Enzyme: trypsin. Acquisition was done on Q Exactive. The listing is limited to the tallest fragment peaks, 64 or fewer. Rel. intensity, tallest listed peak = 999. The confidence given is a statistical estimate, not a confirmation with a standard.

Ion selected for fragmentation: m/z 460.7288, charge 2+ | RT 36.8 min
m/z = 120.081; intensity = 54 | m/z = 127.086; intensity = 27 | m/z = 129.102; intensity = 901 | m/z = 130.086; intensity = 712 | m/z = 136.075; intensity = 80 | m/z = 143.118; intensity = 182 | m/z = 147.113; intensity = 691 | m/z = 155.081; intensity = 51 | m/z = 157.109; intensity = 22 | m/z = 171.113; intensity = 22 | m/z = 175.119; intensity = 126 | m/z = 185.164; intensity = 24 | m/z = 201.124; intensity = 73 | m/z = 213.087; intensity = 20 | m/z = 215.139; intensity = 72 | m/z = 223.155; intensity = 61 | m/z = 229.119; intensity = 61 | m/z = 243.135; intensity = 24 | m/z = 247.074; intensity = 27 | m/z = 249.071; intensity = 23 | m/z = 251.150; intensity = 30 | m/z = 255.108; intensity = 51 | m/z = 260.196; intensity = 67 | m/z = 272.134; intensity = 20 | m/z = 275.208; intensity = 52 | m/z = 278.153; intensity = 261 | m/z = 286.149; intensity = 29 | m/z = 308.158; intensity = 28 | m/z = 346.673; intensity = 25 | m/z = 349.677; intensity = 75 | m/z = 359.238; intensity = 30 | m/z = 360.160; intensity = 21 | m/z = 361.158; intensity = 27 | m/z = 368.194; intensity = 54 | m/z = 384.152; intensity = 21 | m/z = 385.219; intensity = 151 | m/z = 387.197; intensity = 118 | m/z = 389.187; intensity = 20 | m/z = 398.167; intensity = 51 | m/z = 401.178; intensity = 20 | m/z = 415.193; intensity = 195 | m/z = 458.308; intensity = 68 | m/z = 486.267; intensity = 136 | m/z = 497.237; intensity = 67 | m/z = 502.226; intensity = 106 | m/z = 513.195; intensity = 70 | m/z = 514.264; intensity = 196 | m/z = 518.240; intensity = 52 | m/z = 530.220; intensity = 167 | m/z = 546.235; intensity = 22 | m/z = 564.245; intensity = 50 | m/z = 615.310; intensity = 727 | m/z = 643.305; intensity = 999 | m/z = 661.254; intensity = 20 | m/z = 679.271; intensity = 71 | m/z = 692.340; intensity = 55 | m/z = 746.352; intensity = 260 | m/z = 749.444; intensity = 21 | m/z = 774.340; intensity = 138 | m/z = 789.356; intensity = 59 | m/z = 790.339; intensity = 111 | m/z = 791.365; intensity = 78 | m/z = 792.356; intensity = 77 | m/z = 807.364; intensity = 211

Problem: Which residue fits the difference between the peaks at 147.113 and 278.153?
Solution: Difference 131.040, in line with methionine (M) (residue mass 131.040).

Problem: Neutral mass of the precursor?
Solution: A neutral mass of 919.443 Da follows from (m/z − 1.00728) × 2.

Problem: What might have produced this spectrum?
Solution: RDLEEMK, very strong, 99%

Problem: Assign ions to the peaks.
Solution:
* 147.113 = y1
* 278.153 = y2
* 272.134 = b2
* 385.219 = b3
* 514.264 = b4
* 643.305 = b5
* 774.340 = b6
* 129.102 = y1-H2O
* 130.086 = y1-NH3
* 389.187 = y3-H2O
* 255.108 = b2-NH3
* 368.194 = b3-NH3
* 497.237 = b4-NH3
* 486.267 = a4
* 615.310 = a5
* 746.352 = a6
* 201.124 = int DL-CO
* 215.139 = int LE-CO
* 229.119 = int DL
* 243.135 = int LE

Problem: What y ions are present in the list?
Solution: y1 and y2.

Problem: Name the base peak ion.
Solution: At m/z 643.305 the ion is b5, which denotes the first 5 residues (RDLEE), charge 1+.

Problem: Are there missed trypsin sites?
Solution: The enzyme failed to cut after R1, giving a count of 1.

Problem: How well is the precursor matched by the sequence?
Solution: m/z (calc) = 460.7289; error = -0.3 ppm.